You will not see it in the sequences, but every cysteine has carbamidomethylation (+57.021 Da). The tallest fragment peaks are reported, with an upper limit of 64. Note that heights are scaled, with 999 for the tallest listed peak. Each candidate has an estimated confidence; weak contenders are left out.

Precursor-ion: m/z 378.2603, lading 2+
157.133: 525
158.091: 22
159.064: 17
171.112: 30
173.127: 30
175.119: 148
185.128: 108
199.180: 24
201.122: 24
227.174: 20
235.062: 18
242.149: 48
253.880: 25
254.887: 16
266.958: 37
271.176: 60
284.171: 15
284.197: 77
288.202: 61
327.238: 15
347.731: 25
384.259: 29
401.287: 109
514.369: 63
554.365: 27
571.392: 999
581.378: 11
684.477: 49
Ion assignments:
  175.119 y1 +R
  288.202 y2 +L
  401.287 y3 +L
  514.369 y4 +L
  571.392 y5 +G
  684.477 y6 +L
  185.128 b2 +AL
  242.149 b3 +G
  158.091 y1-NH3
  271.176 y2-NH3
  384.259 y3-NH3
  554.365 y5-NH3
  157.133 a2
  171.112 int LG
  199.180 int LL-CO
  227.174 int LL
  284.197 int LGL
Call: ALGLLLR
Certainty: 98%
Calculated mass: 754.5065 Da
Share of listed intensity explained: 91%
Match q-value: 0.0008
Measured neutral mass: 754.506 Da
Order not fixed by the main ion series: none

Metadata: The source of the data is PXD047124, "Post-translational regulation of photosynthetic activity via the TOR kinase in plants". The sample material stems from Nicotiana benthamiana. The protease used was trypsin. MS instrument: Q Exactive | fragmentation: HCD.